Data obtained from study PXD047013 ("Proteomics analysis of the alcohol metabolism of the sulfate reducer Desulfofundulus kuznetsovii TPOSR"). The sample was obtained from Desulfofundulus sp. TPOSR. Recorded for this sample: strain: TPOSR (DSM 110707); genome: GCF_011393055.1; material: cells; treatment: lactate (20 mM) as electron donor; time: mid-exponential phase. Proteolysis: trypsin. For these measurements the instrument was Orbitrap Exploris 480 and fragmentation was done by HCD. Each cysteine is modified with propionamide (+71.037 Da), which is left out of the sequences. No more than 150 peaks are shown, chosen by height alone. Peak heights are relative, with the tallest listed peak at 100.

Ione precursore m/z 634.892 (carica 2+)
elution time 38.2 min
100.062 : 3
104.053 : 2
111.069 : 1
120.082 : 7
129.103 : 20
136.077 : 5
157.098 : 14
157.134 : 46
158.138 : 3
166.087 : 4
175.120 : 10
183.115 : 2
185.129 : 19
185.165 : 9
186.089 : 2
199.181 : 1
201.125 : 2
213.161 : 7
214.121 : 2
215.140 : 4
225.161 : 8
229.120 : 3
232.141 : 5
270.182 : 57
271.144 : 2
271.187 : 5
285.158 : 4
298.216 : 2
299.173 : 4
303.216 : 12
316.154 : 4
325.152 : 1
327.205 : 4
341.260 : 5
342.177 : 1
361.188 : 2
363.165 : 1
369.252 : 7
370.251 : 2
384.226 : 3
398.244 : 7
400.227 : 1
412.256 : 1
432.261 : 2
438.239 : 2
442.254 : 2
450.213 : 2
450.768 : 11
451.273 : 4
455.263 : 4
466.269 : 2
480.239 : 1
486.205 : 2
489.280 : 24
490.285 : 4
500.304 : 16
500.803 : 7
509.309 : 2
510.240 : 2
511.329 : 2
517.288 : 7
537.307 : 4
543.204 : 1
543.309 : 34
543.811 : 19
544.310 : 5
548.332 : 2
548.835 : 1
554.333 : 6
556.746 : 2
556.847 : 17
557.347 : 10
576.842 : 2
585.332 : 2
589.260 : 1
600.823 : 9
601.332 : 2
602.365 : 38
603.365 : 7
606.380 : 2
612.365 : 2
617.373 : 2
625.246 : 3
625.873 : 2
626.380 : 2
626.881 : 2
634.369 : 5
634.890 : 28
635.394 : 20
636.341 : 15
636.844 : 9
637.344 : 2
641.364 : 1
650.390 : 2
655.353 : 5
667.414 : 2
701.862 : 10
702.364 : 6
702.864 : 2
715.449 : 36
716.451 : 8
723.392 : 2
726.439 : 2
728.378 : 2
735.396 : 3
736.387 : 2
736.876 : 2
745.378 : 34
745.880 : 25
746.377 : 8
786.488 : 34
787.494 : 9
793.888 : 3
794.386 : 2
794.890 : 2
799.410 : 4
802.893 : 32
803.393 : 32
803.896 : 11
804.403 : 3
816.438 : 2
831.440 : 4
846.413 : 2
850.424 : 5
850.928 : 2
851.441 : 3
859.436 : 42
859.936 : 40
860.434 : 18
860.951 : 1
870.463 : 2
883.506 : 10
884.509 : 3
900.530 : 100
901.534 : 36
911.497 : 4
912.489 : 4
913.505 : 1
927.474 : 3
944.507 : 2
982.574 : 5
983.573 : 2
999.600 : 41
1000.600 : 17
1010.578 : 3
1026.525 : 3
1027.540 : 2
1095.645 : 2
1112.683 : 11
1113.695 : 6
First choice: GVLVNAIIGEKR - confident
Mods: none; Elemental formula: C56H101N17O16; Intensity explained: 58%; Cleavages seen: 11 of 11; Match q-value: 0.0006; Source protein: sulfate adenylyltransferase (SAMN02745219_03055, A0A1M6L4S9); Residues: 225-236; Measured neutral mass: 1267.769 Da; Peptide ends: one end was not made by the enzyme; Residues the ladder does not order: none
Marked peaks:
  900.530 y8
  270.182 b3
  157.134 internal AI-28
  999.600 y9
  602.365 y5
  901.534 y8 13C
  715.449 y6
  786.488 y7
  634.890 p^2
  489.280 y4
  129.103 a2
  635.394 p^2 13C
  185.129 internal AI
  1000.600 y9 13C
  556.847 y10^2
  500.304 y9^2
  157.098 b2
  303.216 y2
  1112.683 y10
  450.768 y8^2
  557.347 y10^2 13C
  175.120 y1
  883.506 y8-17
  787.494 y7 13C
  185.165 internal VL-28
  716.451 y6 13C
  500.803 y9^2 13C
  398.244 internal LVNA
  603.365 y5 13C
  369.252 b4
  213.161 internal VL
  554.333 b6
  1113.695 y10 13C
  982.574 y9-17
  271.187 b3 13C
  537.307 b6-17
  327.205 internal LVN
  285.158 internal VNA
  451.273 y8^2 13C
  299.173 internal NAI
  490.285 y4 13C
  884.509 y8-17 13C
  158.138 internal AI-28 13C
  548.332 y10-17^2
  667.414 b7
  214.121 internal VN
  432.261 y3
  606.380 y11^2
  626.380 p-17^2
  650.390 b7-17
  466.269 b5-17
  626.881 p-17^2 13C
  298.216 internal AII
  983.573 y9-17 13C
  370.251 b4 13C
  186.089 internal NA
  442.254 y8-17^2
  548.835 y10-17^2 13C
  412.256 internal NAII